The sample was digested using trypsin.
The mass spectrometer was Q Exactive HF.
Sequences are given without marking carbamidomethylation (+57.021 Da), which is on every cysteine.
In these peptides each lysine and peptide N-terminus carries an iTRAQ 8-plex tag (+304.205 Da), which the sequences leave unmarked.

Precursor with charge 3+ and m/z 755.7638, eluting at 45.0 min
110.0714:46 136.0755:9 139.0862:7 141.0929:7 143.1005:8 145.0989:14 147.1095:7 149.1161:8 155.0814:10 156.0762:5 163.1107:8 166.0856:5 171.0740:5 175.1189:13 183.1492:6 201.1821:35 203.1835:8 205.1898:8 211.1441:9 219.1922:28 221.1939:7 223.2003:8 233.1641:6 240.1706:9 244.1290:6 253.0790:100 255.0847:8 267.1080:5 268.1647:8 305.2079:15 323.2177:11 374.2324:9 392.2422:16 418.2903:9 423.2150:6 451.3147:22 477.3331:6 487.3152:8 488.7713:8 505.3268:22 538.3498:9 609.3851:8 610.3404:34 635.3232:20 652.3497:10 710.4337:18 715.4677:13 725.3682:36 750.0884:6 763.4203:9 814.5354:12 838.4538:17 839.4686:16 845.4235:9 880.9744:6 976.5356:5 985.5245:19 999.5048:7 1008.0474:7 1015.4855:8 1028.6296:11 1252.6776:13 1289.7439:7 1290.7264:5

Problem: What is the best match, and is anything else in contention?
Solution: SLPLVVDFNHETASK (99%)

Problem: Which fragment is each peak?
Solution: y1 at 451.3147; y2 at 538.3498; y3 at 609.3851; y4 at 710.4337; y5 at 839.4686; y6 at 976.5356; y6^2 at 488.7713; y13^2 at 880.9744; b1 at 392.2422; b2 at 505.3268; b4 at 715.4677; b5 at 814.5354; b7 at 1028.6296; b9 at 1289.7439; b2-H2O at 487.3152; a2 at 477.3331; prec-NH3^3 at 750.0884; immonium H at 110.0714

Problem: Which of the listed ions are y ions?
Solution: y1, y2, y3, y4, y5, y6 and y13.

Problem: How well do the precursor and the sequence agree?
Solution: Referenced to the computed m/z of 755.7615, the error is +3.1 ppm.

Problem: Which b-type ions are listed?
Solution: b1, b2, b4, b5, b7 and b9.

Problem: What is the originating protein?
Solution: Protein disulfide-isomerase (C7M84_022855, A0A423U5I3), residues 264 to 278; it is shared, with other genes numbering 2.